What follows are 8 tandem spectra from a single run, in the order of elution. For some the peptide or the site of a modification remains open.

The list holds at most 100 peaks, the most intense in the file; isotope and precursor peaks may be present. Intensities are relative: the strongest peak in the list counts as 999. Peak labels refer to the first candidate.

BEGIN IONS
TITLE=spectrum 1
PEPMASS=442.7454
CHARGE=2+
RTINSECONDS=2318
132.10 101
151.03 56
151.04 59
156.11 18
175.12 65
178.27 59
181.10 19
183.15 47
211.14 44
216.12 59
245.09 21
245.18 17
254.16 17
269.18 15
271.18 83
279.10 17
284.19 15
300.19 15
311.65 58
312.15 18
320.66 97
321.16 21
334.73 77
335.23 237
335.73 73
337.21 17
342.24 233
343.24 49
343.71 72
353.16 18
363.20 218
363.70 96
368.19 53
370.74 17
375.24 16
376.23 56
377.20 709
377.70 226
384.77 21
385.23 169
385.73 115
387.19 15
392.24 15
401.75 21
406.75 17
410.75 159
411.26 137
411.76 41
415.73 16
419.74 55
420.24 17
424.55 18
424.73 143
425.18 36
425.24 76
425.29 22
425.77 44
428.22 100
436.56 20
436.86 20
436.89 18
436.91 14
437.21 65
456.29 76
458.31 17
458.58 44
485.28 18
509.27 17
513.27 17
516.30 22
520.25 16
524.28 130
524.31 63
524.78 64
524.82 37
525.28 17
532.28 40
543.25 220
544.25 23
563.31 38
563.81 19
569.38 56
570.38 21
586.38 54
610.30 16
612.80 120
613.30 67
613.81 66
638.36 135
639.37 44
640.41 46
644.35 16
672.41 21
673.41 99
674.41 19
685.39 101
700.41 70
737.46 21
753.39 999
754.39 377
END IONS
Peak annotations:
132.10,y1
245.18,y2
342.24,y3
516.30,y5
672.41,y6
385.23,y7^2+
543.25,b5
320.66,b6^2+
753.39,b7
377.20,b7^2+
376.23,y7-18^2+
311.65,b6-18^2+
368.19,b7-18^2+
183.15,int. PL-28
211.14,int. PL
254.16,int. PR
428.22,int. PRSS
525.28,int. PRSSP
638.36,int. PRSSPL
312.15,b6-18^2+ isotope
321.16,b6^2+ isotope
343.24,y3 isotope
377.70,b7^2+ isotope
385.73,y7^2+ isotope
544.25,b5 isotope
639.37,int. PRSSPL isotope
754.39,b7 isotope
First choice: DPRSSPLI
How sure: 90%
Backbone bonds with an ion: 6 of 7

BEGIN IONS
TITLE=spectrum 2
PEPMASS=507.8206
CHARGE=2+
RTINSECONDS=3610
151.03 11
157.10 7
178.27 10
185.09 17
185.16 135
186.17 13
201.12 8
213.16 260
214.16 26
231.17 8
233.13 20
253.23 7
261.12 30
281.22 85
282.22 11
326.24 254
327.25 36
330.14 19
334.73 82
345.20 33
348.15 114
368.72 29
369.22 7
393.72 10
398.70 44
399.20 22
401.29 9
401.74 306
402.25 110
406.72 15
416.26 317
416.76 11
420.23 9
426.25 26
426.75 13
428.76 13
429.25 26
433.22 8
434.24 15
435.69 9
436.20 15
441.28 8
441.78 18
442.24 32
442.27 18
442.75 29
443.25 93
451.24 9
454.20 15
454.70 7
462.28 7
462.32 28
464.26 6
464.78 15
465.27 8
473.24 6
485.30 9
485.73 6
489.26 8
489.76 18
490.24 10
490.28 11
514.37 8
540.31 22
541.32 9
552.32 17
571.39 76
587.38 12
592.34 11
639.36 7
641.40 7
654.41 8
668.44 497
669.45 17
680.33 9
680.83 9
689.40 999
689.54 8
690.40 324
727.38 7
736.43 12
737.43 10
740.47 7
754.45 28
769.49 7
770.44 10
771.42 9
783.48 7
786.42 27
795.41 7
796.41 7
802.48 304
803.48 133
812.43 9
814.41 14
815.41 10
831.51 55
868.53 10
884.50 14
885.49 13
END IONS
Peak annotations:
592.34,y5
689.40,y6
345.20,y6^2+
802.48,y7
401.74,y7^2+
213.16,b2
326.24,b3
641.40,b6
740.47,b7
868.53,b8
185.16,a2
429.25,int. IPFA
186.17,a2 isotope
214.16,b2 isotope
327.25,b3 isotope
402.25,y7^2+ isotope
690.40,y6 isotope
803.48,y7 isotope
First choice: LVIPFAVQK
How sure: 90%
Backbone bonds with an ion: 6 of 8
Looks chimeric with: SPYPGLRLI/2 at m/z 508.30, with b2 185.09, b3 348.15, y3 401.29, y4 514.37, y5 571.39, y6 668.44, b7 771.42, y7 831.51, b8 884.50

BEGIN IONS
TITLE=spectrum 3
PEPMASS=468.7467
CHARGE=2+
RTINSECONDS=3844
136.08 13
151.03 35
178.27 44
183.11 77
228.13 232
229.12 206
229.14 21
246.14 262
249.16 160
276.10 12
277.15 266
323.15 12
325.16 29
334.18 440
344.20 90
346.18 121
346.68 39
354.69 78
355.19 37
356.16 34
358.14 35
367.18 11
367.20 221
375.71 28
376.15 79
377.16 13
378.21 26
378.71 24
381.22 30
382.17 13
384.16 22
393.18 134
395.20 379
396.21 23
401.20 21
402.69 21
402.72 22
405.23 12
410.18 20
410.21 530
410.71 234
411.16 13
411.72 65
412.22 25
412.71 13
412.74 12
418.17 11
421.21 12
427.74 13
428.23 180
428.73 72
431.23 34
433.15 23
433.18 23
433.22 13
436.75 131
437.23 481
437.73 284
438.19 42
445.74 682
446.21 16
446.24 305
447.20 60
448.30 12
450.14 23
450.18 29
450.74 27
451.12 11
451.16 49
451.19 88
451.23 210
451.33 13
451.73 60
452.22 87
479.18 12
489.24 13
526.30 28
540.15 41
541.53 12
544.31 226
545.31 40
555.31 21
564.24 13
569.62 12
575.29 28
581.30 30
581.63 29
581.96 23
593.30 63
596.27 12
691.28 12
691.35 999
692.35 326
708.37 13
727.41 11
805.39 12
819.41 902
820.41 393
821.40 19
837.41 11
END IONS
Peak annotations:
246.14,y2
393.18,y3
593.30,y5
837.41,y7
344.20,b3
431.23,b4
544.31,b5
691.35,b6
819.41,b7
228.13,y2-18
229.12,y2-17
376.15,y3-17
489.24,y4-17
575.29,y5-18
526.30,b5-18
436.75,precursor-64^2+
229.14,y2-18 isotope
377.16,y3-17 isotope
545.31,b5 isotope
692.35,b6 isotope
820.41,b7 isotope
First choice: VPFSLM[Oxidation]QV
How sure: 99%
Backbone bonds with an ion: 6 of 7

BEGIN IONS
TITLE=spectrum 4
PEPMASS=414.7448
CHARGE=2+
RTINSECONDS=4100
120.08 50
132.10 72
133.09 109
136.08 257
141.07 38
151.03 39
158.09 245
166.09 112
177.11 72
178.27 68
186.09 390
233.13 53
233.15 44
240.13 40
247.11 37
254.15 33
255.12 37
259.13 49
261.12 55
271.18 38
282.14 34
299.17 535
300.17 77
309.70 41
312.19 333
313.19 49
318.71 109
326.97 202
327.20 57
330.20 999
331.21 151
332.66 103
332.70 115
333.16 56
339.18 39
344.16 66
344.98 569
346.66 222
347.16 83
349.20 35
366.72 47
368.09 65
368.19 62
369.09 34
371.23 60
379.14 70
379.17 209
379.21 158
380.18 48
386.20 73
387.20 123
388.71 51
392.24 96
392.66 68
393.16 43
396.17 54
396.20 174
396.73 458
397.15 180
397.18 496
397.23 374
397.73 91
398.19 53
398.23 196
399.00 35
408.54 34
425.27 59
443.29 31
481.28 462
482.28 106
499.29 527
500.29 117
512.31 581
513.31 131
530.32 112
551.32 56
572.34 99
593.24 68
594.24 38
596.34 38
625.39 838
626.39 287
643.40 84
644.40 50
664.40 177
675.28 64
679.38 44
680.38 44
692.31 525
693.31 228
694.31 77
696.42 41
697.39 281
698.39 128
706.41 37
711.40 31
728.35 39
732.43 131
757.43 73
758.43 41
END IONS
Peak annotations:
132.10,y1
233.15,y2
330.20,y3
443.29,y4
530.32,y5
643.40,y6
186.09,b2
299.17,b3
386.20,b4
499.29,b5
596.34,b6
697.39,b7
312.19,y3-18
425.27,y4-18
512.31,y5-18
625.39,y6-18
696.42,y7-18
282.14,b3-17
368.19,b4-18
481.28,b5-18
679.38,b7-18
158.09,a2
271.18,a3
300.17,b3 isotope
313.19,y3-18 isotope
331.21,y3 isotope
482.28,b5-18 isotope
500.29,b5 isotope
513.31,y5-18 isotope
626.39,y6-18 isotope
644.40,y6 isotope
698.39,b7 isotope
First choice: NAISLPTI
How sure: 99%
Backbone bonds with an ion: 6 of 7

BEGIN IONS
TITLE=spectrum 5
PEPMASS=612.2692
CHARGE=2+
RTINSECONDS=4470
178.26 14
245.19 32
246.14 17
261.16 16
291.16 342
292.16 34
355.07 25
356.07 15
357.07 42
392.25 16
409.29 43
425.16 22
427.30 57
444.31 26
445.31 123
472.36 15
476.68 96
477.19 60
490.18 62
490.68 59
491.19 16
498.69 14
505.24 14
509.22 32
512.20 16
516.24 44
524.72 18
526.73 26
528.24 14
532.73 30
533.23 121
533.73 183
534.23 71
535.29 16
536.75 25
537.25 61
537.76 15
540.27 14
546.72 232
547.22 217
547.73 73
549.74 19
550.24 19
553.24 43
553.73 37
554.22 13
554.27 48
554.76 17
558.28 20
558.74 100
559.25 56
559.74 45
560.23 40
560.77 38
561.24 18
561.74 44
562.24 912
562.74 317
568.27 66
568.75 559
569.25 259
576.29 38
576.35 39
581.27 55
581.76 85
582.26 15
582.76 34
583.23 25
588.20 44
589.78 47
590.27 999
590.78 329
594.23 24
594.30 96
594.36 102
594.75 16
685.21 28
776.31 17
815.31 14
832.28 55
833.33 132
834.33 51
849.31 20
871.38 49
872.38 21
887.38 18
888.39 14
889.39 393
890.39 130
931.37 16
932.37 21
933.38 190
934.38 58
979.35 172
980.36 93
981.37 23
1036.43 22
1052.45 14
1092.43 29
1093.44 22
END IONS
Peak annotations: no ion series assigned
First choice: no reliable match

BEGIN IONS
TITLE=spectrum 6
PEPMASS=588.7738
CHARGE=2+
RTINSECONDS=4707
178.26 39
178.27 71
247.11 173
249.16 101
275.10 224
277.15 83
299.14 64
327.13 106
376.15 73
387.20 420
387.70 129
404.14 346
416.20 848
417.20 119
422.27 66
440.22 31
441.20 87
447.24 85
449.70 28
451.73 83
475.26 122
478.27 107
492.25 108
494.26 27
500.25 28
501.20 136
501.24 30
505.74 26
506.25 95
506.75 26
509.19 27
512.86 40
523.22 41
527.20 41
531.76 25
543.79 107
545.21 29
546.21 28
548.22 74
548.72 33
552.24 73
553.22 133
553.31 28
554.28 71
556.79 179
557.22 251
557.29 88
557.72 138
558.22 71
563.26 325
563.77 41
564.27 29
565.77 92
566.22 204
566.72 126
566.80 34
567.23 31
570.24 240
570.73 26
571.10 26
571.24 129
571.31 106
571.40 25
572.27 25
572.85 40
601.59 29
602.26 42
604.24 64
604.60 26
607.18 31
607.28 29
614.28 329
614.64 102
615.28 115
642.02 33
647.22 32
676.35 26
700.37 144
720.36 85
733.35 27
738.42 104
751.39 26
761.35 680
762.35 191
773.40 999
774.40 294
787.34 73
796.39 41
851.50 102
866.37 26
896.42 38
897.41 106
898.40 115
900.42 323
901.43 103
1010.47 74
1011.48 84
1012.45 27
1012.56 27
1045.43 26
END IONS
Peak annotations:
416.20,y3
563.26,y4
676.35,y5
773.40,y6
387.20,y6^2+
451.73,y7^2+
275.10,b2
404.14,b3
501.20,b4
614.28,b5
761.35,b6
898.40,b7
1045.43,b8
523.22,b8^2+
441.20,b7-17^2+
247.11,a2
376.15,a3
733.35,a6
387.70,y6^2+ isotope
417.20,y3 isotope
564.27,y4 isotope
615.28,b5 isotope
762.35,b6 isotope
774.40,y6 isotope
First choice: [Gln->pyro-Glu]-QYEPLFHM[Oxidation]L
How sure: 99%
Backbone bonds with an ion: 7 of 8

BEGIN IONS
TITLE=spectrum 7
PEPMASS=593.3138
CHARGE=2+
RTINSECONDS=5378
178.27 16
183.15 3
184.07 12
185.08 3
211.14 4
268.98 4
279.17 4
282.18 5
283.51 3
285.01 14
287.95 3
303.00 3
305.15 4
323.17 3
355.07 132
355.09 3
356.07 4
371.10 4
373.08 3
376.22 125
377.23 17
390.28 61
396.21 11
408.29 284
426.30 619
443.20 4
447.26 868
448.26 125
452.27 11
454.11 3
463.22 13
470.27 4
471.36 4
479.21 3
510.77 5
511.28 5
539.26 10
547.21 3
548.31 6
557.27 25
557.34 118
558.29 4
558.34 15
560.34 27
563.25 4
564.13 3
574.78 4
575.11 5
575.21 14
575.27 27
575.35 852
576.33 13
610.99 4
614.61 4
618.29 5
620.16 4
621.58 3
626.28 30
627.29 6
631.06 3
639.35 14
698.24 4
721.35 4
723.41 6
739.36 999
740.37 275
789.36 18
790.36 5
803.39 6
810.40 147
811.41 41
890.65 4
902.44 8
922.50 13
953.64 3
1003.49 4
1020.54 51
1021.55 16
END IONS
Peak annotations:
279.17,y2
376.22,y3
447.26,y4
560.34,y5
723.41,y6
463.22,b4
626.28,b5
739.36,b6
810.40,b7
1020.54,b9
721.35,b6-18
183.15,int. PL-28
211.14,int. PL
282.18,int. IAP
377.23,y3 isotope
448.26,y4 isotope
627.29,b5 isotope
740.37,b6 isotope
811.41,b7 isotope
First choice: IYADYIAPLF
How sure: 99%
Backbone bonds with an ion: 6 of 9

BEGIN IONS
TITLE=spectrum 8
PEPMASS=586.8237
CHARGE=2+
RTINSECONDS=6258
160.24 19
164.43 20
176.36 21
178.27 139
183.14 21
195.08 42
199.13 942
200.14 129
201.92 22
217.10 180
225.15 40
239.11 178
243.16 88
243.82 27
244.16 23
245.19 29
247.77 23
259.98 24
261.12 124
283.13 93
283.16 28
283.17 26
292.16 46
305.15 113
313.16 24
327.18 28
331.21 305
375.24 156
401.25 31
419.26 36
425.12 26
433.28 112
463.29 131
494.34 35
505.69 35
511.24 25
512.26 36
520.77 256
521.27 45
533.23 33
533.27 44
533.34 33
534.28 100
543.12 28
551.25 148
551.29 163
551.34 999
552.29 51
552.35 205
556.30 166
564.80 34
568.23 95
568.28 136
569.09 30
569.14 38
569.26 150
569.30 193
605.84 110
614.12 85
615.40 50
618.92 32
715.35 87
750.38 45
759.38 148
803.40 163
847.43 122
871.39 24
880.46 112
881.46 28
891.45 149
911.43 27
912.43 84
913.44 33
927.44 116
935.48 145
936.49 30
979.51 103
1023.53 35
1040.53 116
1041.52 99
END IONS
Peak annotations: no ion series assigned
First choice: no confident match

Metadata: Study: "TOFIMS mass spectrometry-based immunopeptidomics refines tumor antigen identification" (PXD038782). Sample source (organism): Homo sapiens. The study implements ion mobility timsTOF mass spectrometry for immunopeptidomics of HLA-presented peptides and compares it with orbitrap-based immunopeptidomics on benign and malignant primary samples of solid tissue and hematological origin. Benign tissue immunopeptidomes were used to build reference databases and to identify tumor antigens. HLA class I and II immunoaffinity purification (W6/32, Tü39, L243); peptides analysed in technical replicates on nanoElute-timsTOF Pro in PASEF mode with CID, or on Ultimate 3000-Orbitrap Fusion Lumos with CID/HCD, 90 min gradient. Conditions of this sample: extract: HLA ligand immunoaffinity purification; method: Orbitrap Fusion Lumos DDA. The peptides went into the measurement without being digested by a protease. Fragmented by CID.